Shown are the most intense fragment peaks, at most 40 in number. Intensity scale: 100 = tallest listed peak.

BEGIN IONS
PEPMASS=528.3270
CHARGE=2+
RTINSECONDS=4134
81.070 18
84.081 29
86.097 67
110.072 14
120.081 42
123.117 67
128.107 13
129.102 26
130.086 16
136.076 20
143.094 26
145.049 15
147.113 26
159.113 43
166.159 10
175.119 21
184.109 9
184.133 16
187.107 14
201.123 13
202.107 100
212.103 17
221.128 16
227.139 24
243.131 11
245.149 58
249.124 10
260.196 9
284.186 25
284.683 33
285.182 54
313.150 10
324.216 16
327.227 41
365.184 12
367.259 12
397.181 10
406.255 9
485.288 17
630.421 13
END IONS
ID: [+26.0157]-ANTIGISLIK [0.70]
Ion assignments:
imm L/I 86.097
imm K-NH3 84.081
y1 147.113
y1-H2O 129.102
b2 212.103
y1-NH3 130.086
y6 630.421
b3 313.150
y2 260.196
a2 184.109

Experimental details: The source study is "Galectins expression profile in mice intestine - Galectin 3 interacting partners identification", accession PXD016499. Species sampled: Mus musculus. Cleavage enzyme: trypsin. Fragmentation used: HCD.